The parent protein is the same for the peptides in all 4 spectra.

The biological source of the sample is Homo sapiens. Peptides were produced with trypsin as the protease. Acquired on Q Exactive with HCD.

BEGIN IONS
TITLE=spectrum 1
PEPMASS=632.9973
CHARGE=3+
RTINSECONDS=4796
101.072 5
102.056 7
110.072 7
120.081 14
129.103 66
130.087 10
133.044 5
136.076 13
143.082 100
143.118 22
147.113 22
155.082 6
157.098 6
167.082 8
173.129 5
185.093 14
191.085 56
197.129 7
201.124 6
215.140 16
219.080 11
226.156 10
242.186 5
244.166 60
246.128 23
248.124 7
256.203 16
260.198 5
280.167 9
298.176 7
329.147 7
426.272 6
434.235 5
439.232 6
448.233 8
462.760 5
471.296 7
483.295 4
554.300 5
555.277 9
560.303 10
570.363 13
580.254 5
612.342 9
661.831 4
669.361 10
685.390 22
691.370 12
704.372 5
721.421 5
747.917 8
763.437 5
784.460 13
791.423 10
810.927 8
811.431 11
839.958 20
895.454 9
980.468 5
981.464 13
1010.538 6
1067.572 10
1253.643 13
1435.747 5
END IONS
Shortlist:
* SMPSLKGEGPEVDVNLPK (prob. 99%)
Fragment ions: 147.11 is y1, 244.17 is y2, 471.30 is y4, 570.36 is y5, 685.39 is y6, 784.46 is y7, 1067.57 is y10, 1253.64 is y12, 691.37 is y13(2+), 747.92 is y14(2+), 791.42 is y15(2+), 839.96 is y16(2+), 560.30 is y16(3+), 219.08 is b2, 129.10 is y1-H2O, 130.09 is y1-NH3, 226.16 is y2-H2O, 191.09 is a2, 280.17 is internal PSL-H2O, 298.18 is internal PSL, 329.15 is internal DVN, 426.27 is internal PSLK, 483.30 is internal PSLKG, 612.34 is internal PSLKGE, 102.06 is E immonium

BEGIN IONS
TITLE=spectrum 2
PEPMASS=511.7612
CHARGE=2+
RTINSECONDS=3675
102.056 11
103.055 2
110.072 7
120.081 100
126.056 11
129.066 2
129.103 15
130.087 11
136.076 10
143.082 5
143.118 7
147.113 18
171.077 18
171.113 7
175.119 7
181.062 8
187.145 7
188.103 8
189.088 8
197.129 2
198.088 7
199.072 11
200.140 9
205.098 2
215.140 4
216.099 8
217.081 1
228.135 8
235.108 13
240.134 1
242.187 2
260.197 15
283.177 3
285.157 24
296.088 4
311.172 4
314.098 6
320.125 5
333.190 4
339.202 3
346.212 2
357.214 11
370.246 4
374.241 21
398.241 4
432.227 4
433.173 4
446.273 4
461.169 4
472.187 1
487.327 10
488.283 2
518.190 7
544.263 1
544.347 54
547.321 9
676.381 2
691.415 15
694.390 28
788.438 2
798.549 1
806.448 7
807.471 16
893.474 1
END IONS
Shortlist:
* ESDFGINLK (prob. 99%)
Fragment ions: 147.11 is y1, 260.20 is y2, 374.24 is y3, 487.33 is y4, 544.35 is y5, 691.42 is y6, 346.21 is y6(2+), 806.45 is y7, 893.47 is y8, 217.08 is b2, 129.10 is y1-H2O, 130.09 is y1-NH3, 242.19 is y2-H2O, 357.21 is y3-NH3, 788.44 is y7-H2O, 199.07 is b2-H2O, 314.10 is b3-H2O, 461.17 is b4-H2O, 518.19 is b5-H2O, 102.06 is a1, 189.09 is a2, 143.12 is internal GI-CO, 171.11 is internal GI, 200.14 is internal IN-CO, 205.10 is internal FG, 228.14 is internal IN, 285.16 is internal GIN, 320.13 is internal DFG, 398.24 is internal GINL, 432.23 is internal FGIN, 120.08 is F immonium

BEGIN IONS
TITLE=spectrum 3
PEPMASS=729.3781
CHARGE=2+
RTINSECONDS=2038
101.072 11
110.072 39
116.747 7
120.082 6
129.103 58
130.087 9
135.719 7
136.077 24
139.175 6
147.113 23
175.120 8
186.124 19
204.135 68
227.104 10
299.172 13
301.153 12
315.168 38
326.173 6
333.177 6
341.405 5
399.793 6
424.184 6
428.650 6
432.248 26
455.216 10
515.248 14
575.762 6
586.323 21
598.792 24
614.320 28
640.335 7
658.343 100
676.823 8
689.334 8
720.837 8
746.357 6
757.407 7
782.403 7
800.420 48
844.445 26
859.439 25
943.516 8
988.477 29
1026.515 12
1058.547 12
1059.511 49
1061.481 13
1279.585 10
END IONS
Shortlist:
* KGDVDVSVPEVEGK (prob. 99%)
Fragment ions: 147.11 is y1, 204.14 is y2, 333.18 is y3, 432.25 is y4, 658.34 is y6, 757.41 is y7, 844.45 is y8, 943.52 is y9, 1058.55 is y10, 186.12 is b2, 301.15 is b3, 515.25 is b5, 614.32 is b6, 800.42 is b8, 1026.52 is b10, 129.10 is y1-H2O, 130.09 is y1-NH3, 315.17 is y3-H2O, 640.34 is y6-H2O, 782.40 is b8-H2O, 586.32 is a6, 227.10 is internal PE, 326.17 is internal VPE, 455.22 is internal PEVE

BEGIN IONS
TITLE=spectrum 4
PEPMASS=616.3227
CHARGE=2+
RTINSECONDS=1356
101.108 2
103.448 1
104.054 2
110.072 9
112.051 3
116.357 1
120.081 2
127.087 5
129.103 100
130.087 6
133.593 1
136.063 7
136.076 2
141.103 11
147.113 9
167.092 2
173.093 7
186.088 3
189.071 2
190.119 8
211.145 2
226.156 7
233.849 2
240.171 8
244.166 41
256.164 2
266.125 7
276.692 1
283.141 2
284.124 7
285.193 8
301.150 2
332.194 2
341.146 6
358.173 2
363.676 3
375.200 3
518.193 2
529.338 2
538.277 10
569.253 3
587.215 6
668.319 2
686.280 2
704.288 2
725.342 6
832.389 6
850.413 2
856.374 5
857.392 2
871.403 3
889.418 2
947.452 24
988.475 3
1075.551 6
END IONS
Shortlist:
* [Carbamidomethyl]-VKGDMDVSVPK (prob. 90%)
Fragment ions: 147.11 is y1, 244.17 is y2, 529.34 is y5, 947.45 is y9, 1075.55 is y10, 538.28 is y10(2+), 285.19 is b2, 889.42 is b8, 988.48 is b9, 130.09 is y1-NH3, 226.16 is y2-H2O, 256.16 is y5-H2O(2+), 686.28 is b6-NH3, 871.40 is b8-H2O, 129.10 is a1, 301.15 is internal KGD, 101.11 is K immonium, 104.05 is M immonium

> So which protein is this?
Neuroblast differentiation-associated protein AHNAK (AHNAK, Q09666).